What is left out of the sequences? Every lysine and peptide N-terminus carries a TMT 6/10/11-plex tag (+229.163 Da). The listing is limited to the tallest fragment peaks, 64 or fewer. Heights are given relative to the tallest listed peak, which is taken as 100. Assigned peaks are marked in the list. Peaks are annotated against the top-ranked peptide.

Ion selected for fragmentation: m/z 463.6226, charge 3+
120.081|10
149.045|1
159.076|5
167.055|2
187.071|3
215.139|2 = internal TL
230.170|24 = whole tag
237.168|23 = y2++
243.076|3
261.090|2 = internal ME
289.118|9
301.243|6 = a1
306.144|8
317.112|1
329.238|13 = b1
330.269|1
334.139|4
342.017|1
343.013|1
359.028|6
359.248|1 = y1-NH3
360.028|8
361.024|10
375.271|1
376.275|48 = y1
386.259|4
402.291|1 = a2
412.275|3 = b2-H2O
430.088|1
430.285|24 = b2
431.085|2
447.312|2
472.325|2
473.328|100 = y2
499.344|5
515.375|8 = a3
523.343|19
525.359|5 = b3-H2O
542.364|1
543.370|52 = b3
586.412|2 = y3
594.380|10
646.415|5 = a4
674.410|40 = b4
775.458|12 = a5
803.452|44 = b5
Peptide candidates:
1) VTLMEIPK (confidence 0.99)
PTMs: only the fixed ones; Theoretical neutral mass: 1387.8515 Da; Share of listed intensity explained: 78%; Bonds covered: 7 of 7; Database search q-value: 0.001; Precursor neutral mass: 1387.846 Da

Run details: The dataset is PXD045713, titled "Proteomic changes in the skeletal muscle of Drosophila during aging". Source species: Drosophila melanogaster. Sample details: run type: fraction series; strain: w1118; material: thorax (skeletal muscle), male; mixed conditions: age 1 week and 8 weeks; fraction: 6. The digestion used trypsin. Instrument: Orbitrap Fusion (fragmentation by HCD).